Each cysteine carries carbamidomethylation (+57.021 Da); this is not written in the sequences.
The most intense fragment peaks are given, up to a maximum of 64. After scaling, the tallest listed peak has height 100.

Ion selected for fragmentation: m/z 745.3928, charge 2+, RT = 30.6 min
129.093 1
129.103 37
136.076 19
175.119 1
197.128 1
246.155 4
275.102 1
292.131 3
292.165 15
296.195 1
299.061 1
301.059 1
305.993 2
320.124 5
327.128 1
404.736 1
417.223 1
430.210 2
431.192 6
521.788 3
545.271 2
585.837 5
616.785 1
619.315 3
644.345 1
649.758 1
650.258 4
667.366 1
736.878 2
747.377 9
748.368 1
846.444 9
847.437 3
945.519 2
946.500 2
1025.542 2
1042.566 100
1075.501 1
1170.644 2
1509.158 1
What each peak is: 175.12 y1 +R; 246.16 y2 +A; 417.22 y4 +GN; 619.32 y6 +TT; 747.38 y7 +Q; 846.44 y8 +V; 945.52 y9 +V; 1042.57 y10 +P; 521.79 y10(2+); 1170.64 y11 +K; 585.84 y11(2+); 667.37 y12(2+) +Y; 320.12 b2 +(+42.01)-NY; 545.27 b4 +KP; 644.35 b5 +V; 1025.54 y10-17; 430.21 b3-18; 431.19 b3-17; 292.13 a2; 736.88 prec-17(2+); 197.13 int(PV); 292.17 int(YK); 296.20 int(PVV); 136.08 imm Y
Candidate: (+42.01)-NYKPVVQTTGNAR, 99%
Mods: acetylation on the N-terminus
Precursor neutral mass: 1488.771 Da
Order not shown by the fragments: G10-N11

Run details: Derived from Homo sapiens. The digestion used trypsin. The data were collected using HCD fragmentation.